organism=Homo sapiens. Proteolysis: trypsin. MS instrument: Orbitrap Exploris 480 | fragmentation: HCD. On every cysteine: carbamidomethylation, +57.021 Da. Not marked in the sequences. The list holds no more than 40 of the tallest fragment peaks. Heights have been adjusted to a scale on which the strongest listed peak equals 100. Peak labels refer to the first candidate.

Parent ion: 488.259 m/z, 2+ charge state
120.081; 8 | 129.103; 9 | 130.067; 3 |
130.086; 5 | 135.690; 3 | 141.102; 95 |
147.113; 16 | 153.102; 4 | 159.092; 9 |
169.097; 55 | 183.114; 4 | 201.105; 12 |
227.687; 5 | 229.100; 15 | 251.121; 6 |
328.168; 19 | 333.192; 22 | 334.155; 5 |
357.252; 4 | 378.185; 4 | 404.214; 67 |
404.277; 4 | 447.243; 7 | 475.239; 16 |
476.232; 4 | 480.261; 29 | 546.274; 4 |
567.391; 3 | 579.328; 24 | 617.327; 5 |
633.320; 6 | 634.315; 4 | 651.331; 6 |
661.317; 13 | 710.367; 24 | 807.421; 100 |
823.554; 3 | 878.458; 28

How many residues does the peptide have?
8 residues in total.

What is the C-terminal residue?
That is lysine (K).

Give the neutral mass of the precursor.
M = (m/z − 1.00728) × 2 = 974.503 Da.

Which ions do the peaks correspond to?
147.113: y1 +K
333.192: y2 +W
480.261: y3 +F
579.328: y4 +V
710.367: y5 +M
807.421: y6 +P
404.214: y6^2+
878.458: y7 +A
169.097: b2 +PA
129.103: y1-H2O
130.086: y1-NH3
141.102: a2
201.105: internal PM-CO
229.100: internal PM
328.168: internal PMV
334.155: internal FW
378.185: internal MVF
475.239: internal PMVF
661.317: internal PMVFW
120.081: immonium F
159.092: immonium W

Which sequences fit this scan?
PAPMVFWK
Estimated probability: 99%
Not ruled out: none

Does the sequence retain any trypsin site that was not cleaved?
Missed cleavages: none.

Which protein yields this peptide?
OX-2 membrane glycoprotein (CD200, P41217), residues 166 to 173.

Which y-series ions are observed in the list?
y1, y2, y3, y4, y5, y6 and y7.

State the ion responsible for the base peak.
Ion: y6. m/z: 807.421. Corresponds to the last 6 residues (PMVFWK), charge 1+.